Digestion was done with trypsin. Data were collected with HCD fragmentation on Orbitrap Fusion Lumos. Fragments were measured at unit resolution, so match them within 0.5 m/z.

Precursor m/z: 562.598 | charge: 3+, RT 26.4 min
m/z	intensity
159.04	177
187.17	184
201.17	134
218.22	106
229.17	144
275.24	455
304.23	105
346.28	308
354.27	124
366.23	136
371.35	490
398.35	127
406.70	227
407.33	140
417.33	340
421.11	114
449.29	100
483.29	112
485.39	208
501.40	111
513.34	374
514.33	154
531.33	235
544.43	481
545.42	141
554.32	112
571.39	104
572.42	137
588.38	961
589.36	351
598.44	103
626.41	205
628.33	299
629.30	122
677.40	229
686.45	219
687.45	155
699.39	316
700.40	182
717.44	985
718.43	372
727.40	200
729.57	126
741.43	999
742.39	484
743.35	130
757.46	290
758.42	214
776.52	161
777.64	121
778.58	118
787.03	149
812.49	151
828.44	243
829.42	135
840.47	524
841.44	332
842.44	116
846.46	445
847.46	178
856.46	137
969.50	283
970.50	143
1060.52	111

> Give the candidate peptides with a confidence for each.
{"LDM(ox)HLDVEEGNAAGAK": "high"}

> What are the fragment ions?
mz,ion
218.22,y_2
275.24,y_3
346.28,y_4
417.33,y_5
531.33,y_6
588.38,y_7
717.44,y_8
846.46,y_9
1060.52,y_11
729.57,y_14++
787.03,y_15++
229.17,b_2
626.41,b_5
741.43,b_6
371.35,b_6++
840.47,b_7
969.50,b_8
485.39,b_8++
571.39,y_7-NH3
812.49,a_7
201.17,a_2 or y_2-NH3
513.34,b_4 or y_6-H2O
589.36,y_7 13C
718.43,y_8 13C
742.39,b_6 13C
841.44,b_7 13C
847.46,y_9 13C
970.50,b_8 13C